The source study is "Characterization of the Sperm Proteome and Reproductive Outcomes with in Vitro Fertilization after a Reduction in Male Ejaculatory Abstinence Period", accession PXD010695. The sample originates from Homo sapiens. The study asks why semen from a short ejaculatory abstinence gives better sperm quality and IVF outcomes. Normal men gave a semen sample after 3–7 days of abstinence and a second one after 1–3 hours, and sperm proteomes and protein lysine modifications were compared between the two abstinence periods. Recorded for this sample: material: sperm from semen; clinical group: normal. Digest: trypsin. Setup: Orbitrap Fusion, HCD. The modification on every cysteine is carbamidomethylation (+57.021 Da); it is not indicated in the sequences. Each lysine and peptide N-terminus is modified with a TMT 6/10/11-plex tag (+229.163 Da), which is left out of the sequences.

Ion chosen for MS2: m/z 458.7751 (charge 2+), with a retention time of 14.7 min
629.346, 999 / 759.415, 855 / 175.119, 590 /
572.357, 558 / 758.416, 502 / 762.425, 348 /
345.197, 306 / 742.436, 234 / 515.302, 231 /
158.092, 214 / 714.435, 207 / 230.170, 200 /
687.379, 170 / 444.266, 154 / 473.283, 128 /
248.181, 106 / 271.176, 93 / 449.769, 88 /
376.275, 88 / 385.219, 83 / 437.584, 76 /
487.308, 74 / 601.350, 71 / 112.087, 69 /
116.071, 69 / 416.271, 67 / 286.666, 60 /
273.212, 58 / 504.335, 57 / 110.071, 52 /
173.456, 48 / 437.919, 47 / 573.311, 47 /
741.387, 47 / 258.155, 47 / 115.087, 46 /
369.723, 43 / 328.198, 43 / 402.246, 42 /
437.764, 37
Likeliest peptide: DVAGGLR
Certainty: 99%
Other contenders: none
PTMs: only the fixed ones | Elemental formula: C36[13C]4H70N11[15N]O12 | Calculated mass: 915.5341 Da | Error: +1.7 ppm | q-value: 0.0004 | Source protein: Talin-1 (TLN1, Q9Y490) | Order not shown by the fragments: none
Fragment annotation:
112.087 imm R-17
158.092 y1-17
175.119 y1
230.170 intact tag
271.176 y2-17
328.198 y3-17
345.197 b1
385.219 y4-17
402.246 y4
416.271 a2
444.266 b2
449.769 precursor-18(2+)
473.283 y5
487.308 a3
515.302 b3
572.357 y6
601.350 a5
629.346 b5
714.435 a6
742.436 b6